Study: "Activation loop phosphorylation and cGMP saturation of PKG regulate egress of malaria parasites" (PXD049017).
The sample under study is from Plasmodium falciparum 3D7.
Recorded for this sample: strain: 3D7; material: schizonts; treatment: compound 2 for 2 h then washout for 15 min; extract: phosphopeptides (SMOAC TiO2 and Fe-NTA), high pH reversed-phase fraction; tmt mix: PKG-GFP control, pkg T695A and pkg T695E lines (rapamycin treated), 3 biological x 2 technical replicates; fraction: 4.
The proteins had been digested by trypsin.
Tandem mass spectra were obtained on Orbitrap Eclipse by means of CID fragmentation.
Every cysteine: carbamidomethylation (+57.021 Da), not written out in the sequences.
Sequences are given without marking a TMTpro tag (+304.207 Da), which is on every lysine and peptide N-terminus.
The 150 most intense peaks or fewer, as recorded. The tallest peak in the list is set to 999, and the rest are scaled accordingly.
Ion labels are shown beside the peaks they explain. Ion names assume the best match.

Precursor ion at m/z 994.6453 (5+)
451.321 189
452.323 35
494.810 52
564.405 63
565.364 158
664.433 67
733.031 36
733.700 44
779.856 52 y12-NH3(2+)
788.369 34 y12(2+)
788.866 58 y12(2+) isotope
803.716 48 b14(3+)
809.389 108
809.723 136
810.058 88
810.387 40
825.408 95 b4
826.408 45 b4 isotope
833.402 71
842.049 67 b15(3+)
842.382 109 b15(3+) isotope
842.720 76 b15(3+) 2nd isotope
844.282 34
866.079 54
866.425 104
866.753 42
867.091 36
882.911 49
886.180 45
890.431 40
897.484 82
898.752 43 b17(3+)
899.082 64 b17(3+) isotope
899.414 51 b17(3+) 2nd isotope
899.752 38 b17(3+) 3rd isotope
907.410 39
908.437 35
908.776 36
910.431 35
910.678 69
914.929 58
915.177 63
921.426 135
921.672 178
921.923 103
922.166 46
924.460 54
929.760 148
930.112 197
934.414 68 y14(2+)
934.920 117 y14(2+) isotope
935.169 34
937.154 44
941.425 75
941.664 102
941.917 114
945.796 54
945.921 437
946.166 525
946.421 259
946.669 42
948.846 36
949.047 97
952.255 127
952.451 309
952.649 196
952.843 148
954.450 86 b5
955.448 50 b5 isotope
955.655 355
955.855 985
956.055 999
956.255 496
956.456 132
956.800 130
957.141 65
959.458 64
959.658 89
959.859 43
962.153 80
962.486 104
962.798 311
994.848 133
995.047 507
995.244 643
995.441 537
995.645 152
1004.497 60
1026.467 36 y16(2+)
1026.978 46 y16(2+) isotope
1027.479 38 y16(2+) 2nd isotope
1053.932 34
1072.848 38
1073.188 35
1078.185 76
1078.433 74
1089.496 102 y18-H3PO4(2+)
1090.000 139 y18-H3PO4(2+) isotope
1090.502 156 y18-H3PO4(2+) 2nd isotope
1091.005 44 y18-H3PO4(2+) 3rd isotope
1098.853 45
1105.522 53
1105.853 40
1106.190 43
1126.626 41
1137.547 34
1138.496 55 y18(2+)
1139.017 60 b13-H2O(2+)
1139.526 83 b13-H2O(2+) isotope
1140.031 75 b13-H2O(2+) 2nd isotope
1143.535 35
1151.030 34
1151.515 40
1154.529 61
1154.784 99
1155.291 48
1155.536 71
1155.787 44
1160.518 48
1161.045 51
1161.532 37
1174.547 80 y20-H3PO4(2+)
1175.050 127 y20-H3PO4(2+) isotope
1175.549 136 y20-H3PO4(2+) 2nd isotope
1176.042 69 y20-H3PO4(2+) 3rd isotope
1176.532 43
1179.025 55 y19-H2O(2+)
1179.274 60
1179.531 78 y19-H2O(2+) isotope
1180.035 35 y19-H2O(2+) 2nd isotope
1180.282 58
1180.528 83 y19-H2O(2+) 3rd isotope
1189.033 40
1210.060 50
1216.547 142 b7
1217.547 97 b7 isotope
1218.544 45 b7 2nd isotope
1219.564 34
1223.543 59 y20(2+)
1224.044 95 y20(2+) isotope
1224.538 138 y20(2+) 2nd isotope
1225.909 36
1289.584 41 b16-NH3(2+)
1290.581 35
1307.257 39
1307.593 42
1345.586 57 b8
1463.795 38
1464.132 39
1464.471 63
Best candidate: YQNDEFDENVS(ph)HKNDAVGS(ph)IAYEMEQNEINEQERR
Estimated confidence: strong, 85%
Chemical formula: C190[13C]14H314N54[15N]4O80P2S; Precursor error: +1.4 ppm; Share of listed intensity explained: 20%; Species: Plasmodium falciparum; Measured neutral mass: 4968.190 Da; Order taken from the database: Y1-D4, F6-D7, N9-N14, A16-V17, G18-S19, I20-A21, Y22-E23, M24-R35